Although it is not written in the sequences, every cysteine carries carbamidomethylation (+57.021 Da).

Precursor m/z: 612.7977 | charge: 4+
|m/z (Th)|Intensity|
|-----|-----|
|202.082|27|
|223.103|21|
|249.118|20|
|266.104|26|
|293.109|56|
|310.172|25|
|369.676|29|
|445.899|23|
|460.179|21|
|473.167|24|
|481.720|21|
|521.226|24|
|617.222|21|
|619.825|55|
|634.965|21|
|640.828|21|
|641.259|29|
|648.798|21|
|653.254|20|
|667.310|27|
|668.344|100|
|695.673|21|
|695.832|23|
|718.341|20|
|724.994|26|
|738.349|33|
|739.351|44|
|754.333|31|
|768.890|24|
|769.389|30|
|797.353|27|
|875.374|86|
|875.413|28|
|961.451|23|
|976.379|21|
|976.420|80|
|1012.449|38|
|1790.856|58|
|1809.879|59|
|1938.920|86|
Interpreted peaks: y2 +YK at 310.172, y6 at 738.349, y6^2+ at 369.676, y7 +H at 875.413, y8 +H at 1012.449, y10^2+ +LI at 619.825, y11^2+ +P at 668.344, y11^3+ at 445.899, y13^2+ +SN at 768.890, b6 at 754.333, b16-NH3 at 1790.856, y13^2+ M+1 at 769.389
Hits:
#1 IFSYENSASNPLIHHPEMAYK (high, 90%)
Calculated monoisotopic mass: 2447.1580 Da
Bonds covered: 8 of 20
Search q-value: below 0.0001
Residues the ladder does not order: I1-N6, S7-A8, S9-N10, P16-A19, Y20-K21

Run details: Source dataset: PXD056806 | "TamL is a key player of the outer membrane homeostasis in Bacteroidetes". Taxon: Flavobacterium johnsoniae. Conditions of this sample: medium: CYE medium. Digestion was done with trypsin. Acquired on timsTOF Pro.